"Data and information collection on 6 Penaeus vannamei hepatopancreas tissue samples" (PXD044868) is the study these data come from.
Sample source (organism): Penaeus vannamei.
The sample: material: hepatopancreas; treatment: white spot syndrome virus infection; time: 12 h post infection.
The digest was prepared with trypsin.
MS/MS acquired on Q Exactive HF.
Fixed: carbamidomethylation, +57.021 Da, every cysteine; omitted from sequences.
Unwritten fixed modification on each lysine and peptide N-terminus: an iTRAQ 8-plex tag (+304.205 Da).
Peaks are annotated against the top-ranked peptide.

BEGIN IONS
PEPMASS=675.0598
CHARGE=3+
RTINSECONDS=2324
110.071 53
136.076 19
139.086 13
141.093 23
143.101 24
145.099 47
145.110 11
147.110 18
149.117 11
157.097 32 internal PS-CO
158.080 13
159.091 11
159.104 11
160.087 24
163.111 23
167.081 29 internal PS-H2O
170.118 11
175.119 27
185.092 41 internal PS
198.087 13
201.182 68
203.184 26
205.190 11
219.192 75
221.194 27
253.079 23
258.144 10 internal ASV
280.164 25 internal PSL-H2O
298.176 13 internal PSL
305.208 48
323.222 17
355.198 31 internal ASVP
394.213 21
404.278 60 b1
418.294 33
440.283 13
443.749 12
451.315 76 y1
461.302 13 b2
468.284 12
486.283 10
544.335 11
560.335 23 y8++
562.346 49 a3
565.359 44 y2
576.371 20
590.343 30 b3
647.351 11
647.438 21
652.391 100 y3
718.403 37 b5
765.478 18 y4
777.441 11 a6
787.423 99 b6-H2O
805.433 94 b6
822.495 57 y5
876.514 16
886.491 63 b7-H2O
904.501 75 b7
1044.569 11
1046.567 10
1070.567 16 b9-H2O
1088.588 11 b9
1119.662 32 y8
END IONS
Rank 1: VGEGASVPSLGLSNK - 99%
Monoisotopic mass: 2022.1571 Da | Explained intensity: 56% | Cleavages seen: 12 of 14 | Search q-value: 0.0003 | Source protein: Elongator complex protein 2 (C7M84_024504, A0A3R7MGZ8) | Taxon: Penaeus vannamei | Neutral mass: 2022.158 Da | Residues whose order the peaks leave open: G4-A5, P8-S9